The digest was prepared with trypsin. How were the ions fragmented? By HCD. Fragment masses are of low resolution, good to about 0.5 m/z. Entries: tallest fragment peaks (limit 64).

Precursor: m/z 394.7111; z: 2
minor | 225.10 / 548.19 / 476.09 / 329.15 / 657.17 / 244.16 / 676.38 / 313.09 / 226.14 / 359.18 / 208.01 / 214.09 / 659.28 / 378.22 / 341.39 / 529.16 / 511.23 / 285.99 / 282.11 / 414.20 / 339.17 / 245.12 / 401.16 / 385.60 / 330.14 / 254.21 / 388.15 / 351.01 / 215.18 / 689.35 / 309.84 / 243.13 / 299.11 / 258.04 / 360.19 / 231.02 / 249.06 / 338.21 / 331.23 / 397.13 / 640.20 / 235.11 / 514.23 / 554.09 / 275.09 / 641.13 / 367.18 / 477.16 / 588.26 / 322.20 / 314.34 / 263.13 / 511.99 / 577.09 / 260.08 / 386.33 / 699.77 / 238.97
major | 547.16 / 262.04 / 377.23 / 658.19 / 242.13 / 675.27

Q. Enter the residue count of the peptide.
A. The peptide has 7 residues.

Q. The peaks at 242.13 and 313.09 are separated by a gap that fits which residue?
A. Taking the difference yields 70.96, in agreement with alanine (A), residue mass 71.04.

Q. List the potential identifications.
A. IQAVDDK
Match confidence: 0.99

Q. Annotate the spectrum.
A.
214.09: a2+
225.10: b2-NH3+
242.13: b2+
262.04: y2+
313.09: b3+
329.15: y6-H2O++
377.23: y3+
378.22: y3+ isotope
476.09: y4+
477.16: y4+ isotope
529.16: y5-H2O+
547.16: y5+
548.19: y5+ isotope
657.17: y6-H2O+
658.19: y6-NH3+
659.28: y6-NH3+ isotope
675.27: y6+
676.38: y6+ isotope

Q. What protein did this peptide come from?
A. Glutamyl-tRNA(Gln) amidotransferase subunit A (gatA, O06491), residues 33 to 39.

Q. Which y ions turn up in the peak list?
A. y2, y3, y4, y5 and y6.

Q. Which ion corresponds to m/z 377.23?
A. The peak at m/z 377.23 is y3+: the last 3 residues (DDK), charge 1+.